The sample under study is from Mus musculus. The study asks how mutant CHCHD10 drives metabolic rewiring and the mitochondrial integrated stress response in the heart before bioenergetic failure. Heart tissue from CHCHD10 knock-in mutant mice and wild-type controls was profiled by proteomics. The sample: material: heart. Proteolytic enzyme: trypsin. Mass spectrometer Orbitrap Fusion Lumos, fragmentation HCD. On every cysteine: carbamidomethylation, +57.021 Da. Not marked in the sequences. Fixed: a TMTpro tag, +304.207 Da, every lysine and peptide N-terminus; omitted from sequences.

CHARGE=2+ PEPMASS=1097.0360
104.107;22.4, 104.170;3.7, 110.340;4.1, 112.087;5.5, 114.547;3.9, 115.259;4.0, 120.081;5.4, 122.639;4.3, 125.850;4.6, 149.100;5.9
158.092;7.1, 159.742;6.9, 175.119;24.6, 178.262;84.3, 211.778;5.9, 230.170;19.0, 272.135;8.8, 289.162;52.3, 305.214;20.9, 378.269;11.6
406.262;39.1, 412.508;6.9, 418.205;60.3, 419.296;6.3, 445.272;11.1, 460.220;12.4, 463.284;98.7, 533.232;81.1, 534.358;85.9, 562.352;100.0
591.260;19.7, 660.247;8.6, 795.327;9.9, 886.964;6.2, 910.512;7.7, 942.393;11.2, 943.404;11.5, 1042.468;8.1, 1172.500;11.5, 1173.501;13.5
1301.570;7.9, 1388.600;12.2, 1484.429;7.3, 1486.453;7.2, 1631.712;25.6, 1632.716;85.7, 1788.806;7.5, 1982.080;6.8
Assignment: TGVPFSQMVFFDDENR (99%)
Modifications: only the fixed ones
Calculated mass: 2192.0533 Da
Precursor error: +1.9 ppm
Explained intensity: 68%
Cleavages seen: 10 of 15
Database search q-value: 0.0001
Protein's organism: Mus musculus
Observed mass: 2192.057 Da
Assigned peaks: 562.352 b3+; 463.284 b2+; 534.358 a3+; 533.232 y4+; 418.205 y3+; 289.162 y2+; 406.262 b1+; 1631.712 y13+; 175.119 y1+; 305.214 tag ion; 591.260 int. PFSQM; 1173.501 y9+ isotope; 460.220 int. PFSQ; 378.269 a1+; 943.404 y7+ isotope; 1172.500 y9+; 942.393 y7+; 445.272 b2-H2O+; 795.327 y6+; 272.135 y2-NH3+; 158.092 y1-NH3+; 112.087 imm(R-NH3); 120.081 imm(F)